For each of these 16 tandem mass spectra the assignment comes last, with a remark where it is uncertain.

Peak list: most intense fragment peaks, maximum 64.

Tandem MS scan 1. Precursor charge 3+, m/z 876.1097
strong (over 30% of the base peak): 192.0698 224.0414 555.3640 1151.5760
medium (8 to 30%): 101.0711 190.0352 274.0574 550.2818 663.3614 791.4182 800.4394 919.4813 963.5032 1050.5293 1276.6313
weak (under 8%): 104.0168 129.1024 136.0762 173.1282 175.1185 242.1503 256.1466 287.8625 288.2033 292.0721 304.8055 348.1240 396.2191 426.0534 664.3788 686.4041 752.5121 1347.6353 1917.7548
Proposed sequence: RMYVLQQLEDAQTSYNMPAVLR (firm, 99%)
Assigned peaks: 101.07 is Q immonium, 136.08 is Y immonium, 175.12 is y1, 242.15 is int LQ, 288.20 is y2, 396.22 is b6(2+), 550.28 is b4, 555.36 is y5, 663.36 is b5, 686.40 is y6, 791.42 is b6, 800.44 is y7, 919.48 is b7, 963.50 is y8, 1050.53 is y9, 1151.58 is y10, 1276.63 is b10

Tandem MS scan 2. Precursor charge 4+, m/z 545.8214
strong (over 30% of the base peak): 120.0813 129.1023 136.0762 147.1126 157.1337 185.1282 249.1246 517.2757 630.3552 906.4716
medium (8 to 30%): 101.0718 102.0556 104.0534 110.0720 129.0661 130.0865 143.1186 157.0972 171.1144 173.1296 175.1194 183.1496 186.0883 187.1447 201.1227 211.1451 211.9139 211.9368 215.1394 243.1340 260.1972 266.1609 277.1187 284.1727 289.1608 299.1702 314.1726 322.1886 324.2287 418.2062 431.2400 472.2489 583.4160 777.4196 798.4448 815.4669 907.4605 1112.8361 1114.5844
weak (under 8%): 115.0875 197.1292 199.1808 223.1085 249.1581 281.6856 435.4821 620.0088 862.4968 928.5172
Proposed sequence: TVRQEALKVDQSLEPLLLK (good, 90%)
Assigned peaks: 101.07 is Q immonium, 102.06 is E immonium, 129.10 is y1-H2O, 130.09 is y1-NH3, 147.11 is y1, 173.13 is a2, 187.14 is y3(2+), 201.12 is b2, 260.20 is y2, 583.42 is y5, 798.44 is b7

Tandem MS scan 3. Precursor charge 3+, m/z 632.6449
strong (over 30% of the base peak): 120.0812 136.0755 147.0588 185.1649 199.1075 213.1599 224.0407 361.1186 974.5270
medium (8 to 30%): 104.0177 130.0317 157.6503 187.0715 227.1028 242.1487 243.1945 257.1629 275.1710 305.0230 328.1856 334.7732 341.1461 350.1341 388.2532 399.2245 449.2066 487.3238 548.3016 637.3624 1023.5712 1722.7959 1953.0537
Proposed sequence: VIDAYC[+71.0371]ADPENFVIQK (good, 90%)
Assigned peaks: 120.08 is F immonium, 136.08 is Y immonium, 185.16 is a2, 187.07 is int DA, 199.11 is int PE-CO, 213.16 is b2, 227.10 is int PE, 242.15 is int IQ, 257.16 is y2-H2O, 275.17 is y2, 328.19 is b3, 341.15 is int PEN, 350.13 is int DAY, 361.12 is int C[+71.0371]AD, 388.25 is y3, 399.22 is b4, 487.32 is y4, 974.53 is y8

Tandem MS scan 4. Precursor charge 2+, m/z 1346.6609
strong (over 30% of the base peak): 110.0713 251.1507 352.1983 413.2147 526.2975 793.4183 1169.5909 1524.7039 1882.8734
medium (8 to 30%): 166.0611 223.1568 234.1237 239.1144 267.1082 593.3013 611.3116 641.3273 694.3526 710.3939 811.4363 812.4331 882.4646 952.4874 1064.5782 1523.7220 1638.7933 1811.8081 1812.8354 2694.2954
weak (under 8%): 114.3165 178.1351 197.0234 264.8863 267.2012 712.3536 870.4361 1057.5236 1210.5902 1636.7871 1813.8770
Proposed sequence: IHTSTATVAC[+71.0371]LPEAEEVEVDIHEK (good, 90%)
Assigned peaks: 110.07 is H immonium, 223.16 is a2, 239.11 is int HT, 251.15 is b2, 267.11 is int HE, 352.20 is b3, 413.21 is y3, 526.30 is y4, 593.30 is b6-H2O, 611.31 is b6, 641.33 is y5, 694.35 is b7-H2O, 712.35 is b7, 793.42 is b8-H2O, 811.44 is b8, 882.46 is b9, 1169.59 is b11, 1523.72 is y13, 1636.79 is y14

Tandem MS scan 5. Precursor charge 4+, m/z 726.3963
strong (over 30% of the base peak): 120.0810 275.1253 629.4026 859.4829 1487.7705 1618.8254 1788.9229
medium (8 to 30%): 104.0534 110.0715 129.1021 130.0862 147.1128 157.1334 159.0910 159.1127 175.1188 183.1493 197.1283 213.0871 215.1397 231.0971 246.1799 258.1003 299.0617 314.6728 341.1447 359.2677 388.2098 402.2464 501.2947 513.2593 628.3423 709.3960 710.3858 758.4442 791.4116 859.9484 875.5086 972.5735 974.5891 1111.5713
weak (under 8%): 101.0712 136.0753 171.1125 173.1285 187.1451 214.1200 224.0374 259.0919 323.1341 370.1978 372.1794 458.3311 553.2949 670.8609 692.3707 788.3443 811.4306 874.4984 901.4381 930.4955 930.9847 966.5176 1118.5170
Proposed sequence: HHIIPDRIEAGTFMVAAAITEGNVLVK (firm, 99%)
Assigned peaks: 104.05 is M immonium, 110.07 is H immonium, 120.08 is F immonium, 129.10 is y1-H2O, 130.09 is y1-NH3, 147.11 is y1, 171.11 is int VA, 187.15 is int IT-CO, 197.13 is int IT-H2O, 213.09 is int PD, 214.12 is int NV, 215.14 is int IT, 231.10 is int TE, 246.18 is y2, 275.13 is b2, 359.27 is y3, 370.20 is b3-H2O, 388.21 is b3, 458.33 is y4, 501.29 is b4, 629.40 is y6, 670.86 is b12(2+), 758.44 is y7, 859.48 is y8, 930.50 is b17(2+), 972.57 is y9, 1487.77 is b13, 1618.83 is b14, 1788.92 is b16

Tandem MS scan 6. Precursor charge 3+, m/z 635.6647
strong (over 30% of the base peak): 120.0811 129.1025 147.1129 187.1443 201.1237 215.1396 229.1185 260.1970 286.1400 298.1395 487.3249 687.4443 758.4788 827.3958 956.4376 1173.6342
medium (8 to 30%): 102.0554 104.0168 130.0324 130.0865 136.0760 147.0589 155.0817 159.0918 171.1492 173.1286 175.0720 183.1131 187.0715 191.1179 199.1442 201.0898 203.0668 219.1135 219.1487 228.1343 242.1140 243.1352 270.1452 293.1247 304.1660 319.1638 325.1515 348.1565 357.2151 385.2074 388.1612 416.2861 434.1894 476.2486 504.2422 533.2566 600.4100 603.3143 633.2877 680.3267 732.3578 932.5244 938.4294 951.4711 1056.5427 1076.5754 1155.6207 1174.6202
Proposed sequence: VEGVFAEPGSC[+71.0371]ASIAGVLK (good, 90%)
Assigned peaks: 102.06 is E immonium, 120.08 is F immonium, 129.10 is y1-H2O, 130.09 is y1-NH3, 147.11 is y1, 155.08 is int PG, 187.07 is int EG, 191.12 is int FA-CO, 201.12 is a2, 219.11 is int FA, 228.13 is int AGV, 229.12 is b2, 242.11 is int PGS, 260.20 is y2, 286.14 is b3, 298.14 is int AEP, 304.17 is int GVF, 348.16 is int FAE, 357.22 is a4, 385.21 is b4, 416.29 is y4, 487.32 is y5, 600.41 is y6, 603.31 is b6, 687.44 is y7, 732.36 is b7, 758.48 is y8, 932.52 is y9, 1076.58 is y11, 1155.62 is y12-H2O, 1173.63 is y12

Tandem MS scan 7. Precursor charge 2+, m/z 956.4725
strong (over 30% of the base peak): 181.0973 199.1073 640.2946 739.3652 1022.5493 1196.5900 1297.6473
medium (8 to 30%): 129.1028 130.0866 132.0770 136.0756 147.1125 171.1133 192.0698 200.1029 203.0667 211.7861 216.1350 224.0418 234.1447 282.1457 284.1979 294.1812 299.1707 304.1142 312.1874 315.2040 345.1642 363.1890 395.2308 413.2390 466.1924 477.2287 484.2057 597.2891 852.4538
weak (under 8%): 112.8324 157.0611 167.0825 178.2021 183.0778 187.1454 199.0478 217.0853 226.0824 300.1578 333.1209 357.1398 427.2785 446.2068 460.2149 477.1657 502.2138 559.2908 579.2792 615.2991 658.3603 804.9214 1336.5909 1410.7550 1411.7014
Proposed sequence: SDTPTITC[+71.0371]GIIVYNESK (good, 90%)
Assigned peaks: 129.10 is y1-H2O, 130.09 is y1-NH3, 136.08 is Y immonium, 147.11 is y1, 171.11 is int GI, 181.10 is int TP-H2O, 199.11 is int TP, 203.07 is b2, 216.14 is y2-H2O, 234.14 is y2, 282.15 is int TPT-H2O, 284.20 is int GII, 300.16 is int TPT, 304.11 is b3, 333.12 is int TC[+71.0371]G, 363.19 is y3, 413.24 is int TPTI, 446.21 is int ITC[+71.0371]G, 477.23 is y4, 484.21 is b5-H2O, 502.21 is b5, 597.29 is b6-H2O, 615.30 is b6, 640.29 is y5, 739.37 is y6, 804.92 is y14(2+), 852.45 is y7, 1022.55 is y9, 1196.59 is y10, 1297.65 is y11, 1410.76 is y12

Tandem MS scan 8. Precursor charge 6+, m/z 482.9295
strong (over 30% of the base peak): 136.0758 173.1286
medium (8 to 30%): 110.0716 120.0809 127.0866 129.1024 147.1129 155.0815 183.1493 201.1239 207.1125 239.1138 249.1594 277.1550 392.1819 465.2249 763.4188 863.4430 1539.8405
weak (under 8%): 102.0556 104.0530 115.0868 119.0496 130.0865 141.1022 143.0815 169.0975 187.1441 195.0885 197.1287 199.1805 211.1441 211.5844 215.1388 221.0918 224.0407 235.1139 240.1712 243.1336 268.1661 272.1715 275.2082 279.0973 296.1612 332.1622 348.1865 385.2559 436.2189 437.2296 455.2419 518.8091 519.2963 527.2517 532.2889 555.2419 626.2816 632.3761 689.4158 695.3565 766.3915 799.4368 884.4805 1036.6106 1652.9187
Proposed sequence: YIDYLAAYGPIITGHAHPHITEAIKK (good, 90%)
Assigned peaks: 102.06 is E immonium, 110.07 is H immonium, 129.10 is y1-H2O, 130.09 is y1-NH3, 136.08 is Y immonium, 147.11 is y1, 249.16 is a2, 268.17 is int GPI, 275.21 is y2, 277.16 is b2, 392.18 is b3, 518.81 is y9(2+), 527.25 is a4, 555.24 is b4, 689.42 is y6, 1036.61 is y9, 1539.84 is y14, 1652.92 is y15

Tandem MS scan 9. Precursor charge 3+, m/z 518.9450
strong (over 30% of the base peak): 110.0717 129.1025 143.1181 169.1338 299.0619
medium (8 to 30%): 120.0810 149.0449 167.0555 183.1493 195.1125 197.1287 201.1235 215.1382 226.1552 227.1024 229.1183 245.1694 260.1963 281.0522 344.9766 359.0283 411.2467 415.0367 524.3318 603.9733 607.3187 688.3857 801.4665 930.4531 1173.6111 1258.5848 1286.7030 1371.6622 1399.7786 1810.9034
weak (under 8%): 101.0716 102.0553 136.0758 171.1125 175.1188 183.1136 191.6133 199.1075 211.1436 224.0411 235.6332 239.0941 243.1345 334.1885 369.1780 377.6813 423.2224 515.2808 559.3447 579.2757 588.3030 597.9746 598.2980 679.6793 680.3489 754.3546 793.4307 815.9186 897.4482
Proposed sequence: LDHLGAM[Oxidation]LEEGILK (good, 90%)
Assigned peaks: 102.06 is E immonium, 110.07 is H immonium, 129.10 is y1-H2O, 201.12 is a2, 229.12 is b2, 260.20 is y2, 377.68 is b7(2+), 559.34 is y5, 607.32 is b6, 688.39 is y6, 754.35 is b7, 801.47 is y7

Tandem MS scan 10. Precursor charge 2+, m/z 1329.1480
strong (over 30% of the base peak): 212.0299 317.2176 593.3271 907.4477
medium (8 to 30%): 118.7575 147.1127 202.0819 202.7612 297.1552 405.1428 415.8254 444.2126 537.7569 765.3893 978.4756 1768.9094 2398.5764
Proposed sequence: NSIEATDGTPAHLQMLAAAGDFEGLK (good, 90%)
Assigned peaks: 147.11 is y1, 202.08 is b2, 297.16 is b3-H2O, 317.22 is y3, 444.21 is b4, 593.33 is y5, 765.39 is y7, 907.45 is y9, 978.48 is y10, 1768.91 is y17

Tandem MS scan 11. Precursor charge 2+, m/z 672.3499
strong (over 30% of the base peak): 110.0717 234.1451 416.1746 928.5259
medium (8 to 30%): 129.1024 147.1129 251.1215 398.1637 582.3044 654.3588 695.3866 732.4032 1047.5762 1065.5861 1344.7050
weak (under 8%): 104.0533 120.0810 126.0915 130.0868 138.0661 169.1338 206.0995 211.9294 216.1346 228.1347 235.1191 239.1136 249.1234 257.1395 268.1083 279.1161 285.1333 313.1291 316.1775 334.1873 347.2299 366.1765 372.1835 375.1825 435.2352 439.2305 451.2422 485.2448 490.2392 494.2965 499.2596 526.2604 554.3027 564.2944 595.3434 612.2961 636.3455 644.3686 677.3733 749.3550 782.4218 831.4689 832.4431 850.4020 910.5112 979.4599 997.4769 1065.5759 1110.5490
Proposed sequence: MFHPVHTFISK (firm, 99%)
Assigned peaks: 104.05 is M immonium, 110.07 is H immonium, 120.08 is F immonium, 129.10 is y1-H2O, 130.09 is y1-NH3, 147.11 is y1, 216.13 is y2-H2O, 234.15 is y2, 235.12 is int HP, 239.11 is int HT, 249.12 is int TF, 251.12 is a2, 257.14 is int FH-CO, 279.12 is b2, 285.13 is int FH, 334.19 is int HPV, 347.23 is y3, 366.18 is b6-H2O(2+), 375.18 is b6(2+), 398.16 is b3-H2O, 416.17 is b3, 435.24 is int PVHT, 490.24 is b8-H2O(2+), 494.30 is y4, 582.30 is int PVHTF, 595.34 is y5, 612.30 is b5, 695.39 is int PVHTFI, 732.40 is y6, 749.36 is b6, 831.47 is y7, 850.40 is b7, 910.51 is y8-H2O, 928.53 is y8, 979.46 is b8-H2O, 997.48 is b8, 1047.58 is y9-H2O, 1065.59 is y9, 1110.55 is b9

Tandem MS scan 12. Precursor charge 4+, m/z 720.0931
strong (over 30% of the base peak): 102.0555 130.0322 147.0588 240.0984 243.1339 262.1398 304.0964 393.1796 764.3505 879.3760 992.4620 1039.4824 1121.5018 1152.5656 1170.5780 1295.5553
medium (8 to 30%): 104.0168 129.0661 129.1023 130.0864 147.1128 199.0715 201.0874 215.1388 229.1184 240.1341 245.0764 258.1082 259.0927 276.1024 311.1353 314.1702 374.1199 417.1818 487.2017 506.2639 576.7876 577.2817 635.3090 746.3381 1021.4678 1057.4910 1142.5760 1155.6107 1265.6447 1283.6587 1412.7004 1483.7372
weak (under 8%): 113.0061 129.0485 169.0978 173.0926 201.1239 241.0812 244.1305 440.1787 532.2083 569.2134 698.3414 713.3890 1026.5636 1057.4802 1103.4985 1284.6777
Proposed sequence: EQAEELRNSLIEAVC[+71.0371]ELDEELMDK (good, 90%)
Assigned peaks: 102.06 is a1, 129.10 is y1-H2O, 130.09 is y1-NH3, 147.11 is y1, 173.09 is int AE-CO, 201.09 is int AE, 201.12 is int SL, 215.14 is int EL-CO, 229.12 is int LD, 240.10 is b2-H2O, 241.08 is b2-NH3, 243.13 is int EL, 244.13 is y2-H2O, 245.08 is int DE, 258.11 is b2, 259.09 is int EE, 262.14 is y2, 276.10 is int C[+71.0371]E-CO, 304.10 is int C[+71.0371]E, 311.14 is b3-H2O, 314.17 is int IEA, 374.12 is int DEE, 393.18 is y3, 417.18 is int C[+71.0371]EL, 440.18 is b4-H2O, 487.20 is int ELDE, 506.26 is y4, 532.21 is int C[+71.0371]ELD, 576.79 is b10-H2O(2+), 577.28 is b10-NH3(2+), 635.31 is y5, 698.34 is b12-NH3(2+), 746.34 is y6-H2O, 764.35 is y6, 879.38 is y7, 992.46 is y8, 1039.48 is b9-H2O, 1057.49 is b9, 1103.50 is y9-H2O, 1121.50 is y9, 1142.58 is a10, 1152.57 is b10-H2O, 1170.58 is b10, 1265.64 is b11-H2O, 1283.66 is b11, 1295.56 is y10, 1412.70 is b12, 1483.74 is b13

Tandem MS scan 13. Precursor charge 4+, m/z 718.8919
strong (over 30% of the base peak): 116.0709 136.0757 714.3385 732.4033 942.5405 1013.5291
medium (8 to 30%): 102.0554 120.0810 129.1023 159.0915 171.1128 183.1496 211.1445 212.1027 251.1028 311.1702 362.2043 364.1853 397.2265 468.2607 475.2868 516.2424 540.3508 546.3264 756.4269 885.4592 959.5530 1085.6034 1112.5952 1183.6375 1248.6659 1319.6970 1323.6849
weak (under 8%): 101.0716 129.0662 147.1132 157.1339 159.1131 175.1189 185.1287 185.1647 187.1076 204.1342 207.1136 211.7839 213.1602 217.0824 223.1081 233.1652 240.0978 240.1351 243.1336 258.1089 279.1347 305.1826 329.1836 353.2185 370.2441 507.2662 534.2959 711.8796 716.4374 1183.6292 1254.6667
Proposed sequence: KALAGLSEEQVAASVIAYEPIWAIGTGK (good, 90%)
Assigned peaks: 101.07 is Q immonium, 102.06 is E immonium, 129.10 is y1-H2O, 136.08 is Y immonium, 147.11 is y1, 159.09 is W immonium, 187.11 is y2-NH3, 204.13 is y2, 305.18 is y3, 329.18 is int AGLS, 362.20 is y4, 397.23 is int PIW, 468.26 is int PIWA, 475.29 is y5, 546.33 is y6, 732.40 is y7, 942.54 is y9

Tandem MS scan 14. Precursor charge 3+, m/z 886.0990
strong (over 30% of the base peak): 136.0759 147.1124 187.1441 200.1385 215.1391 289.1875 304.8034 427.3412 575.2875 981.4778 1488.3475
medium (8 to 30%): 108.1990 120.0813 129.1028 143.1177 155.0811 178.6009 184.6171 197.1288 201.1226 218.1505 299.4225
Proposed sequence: TLVNM[Oxidation]PGNM[Oxidation]LTATDLASYAEELAAK (good, 90%)
Assigned peaks: 129.10 is y1-H2O, 136.08 is Y immonium, 147.11 is y1, 155.08 is int PG, 187.14 is a2, 197.13 is b2-H2O, 200.14 is y2-H2O, 201.12 is y2-NH3, 215.14 is b2, 218.15 is y2, 289.19 is y3, 575.29 is b5, 981.48 is y9

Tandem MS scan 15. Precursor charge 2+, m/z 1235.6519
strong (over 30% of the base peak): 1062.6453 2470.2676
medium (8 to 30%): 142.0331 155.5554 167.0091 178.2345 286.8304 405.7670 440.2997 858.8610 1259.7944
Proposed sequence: IGIRPGQQIVPVC[+71.0371]PFTTMANEK (tentative, 60%)
Assigned peaks: 440.30 is b4, 1062.65 is b10

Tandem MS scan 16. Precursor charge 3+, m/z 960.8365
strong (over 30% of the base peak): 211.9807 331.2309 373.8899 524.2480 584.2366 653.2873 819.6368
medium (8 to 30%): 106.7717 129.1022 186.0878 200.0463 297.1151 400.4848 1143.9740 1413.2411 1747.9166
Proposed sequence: [Gln->pyro-Glu]-QVANQELVTTSELGDKIGNENAAALIAK (tentative, 60%)
Assigned peaks: 129.10 is y1-H2O, 331.23 is y3, 524.25 is b5, 653.29 is b6

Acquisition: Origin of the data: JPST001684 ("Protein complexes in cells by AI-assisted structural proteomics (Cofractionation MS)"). The specimen is from Bacillus subtilis subsp. subtilis str. 168. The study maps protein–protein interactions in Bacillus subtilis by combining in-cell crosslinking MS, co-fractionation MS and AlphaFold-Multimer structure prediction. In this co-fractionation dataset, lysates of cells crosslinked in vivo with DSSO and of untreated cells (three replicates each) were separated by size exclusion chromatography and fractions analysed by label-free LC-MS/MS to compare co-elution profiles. Digestion protease: trypsin. The data come from Q Exactive.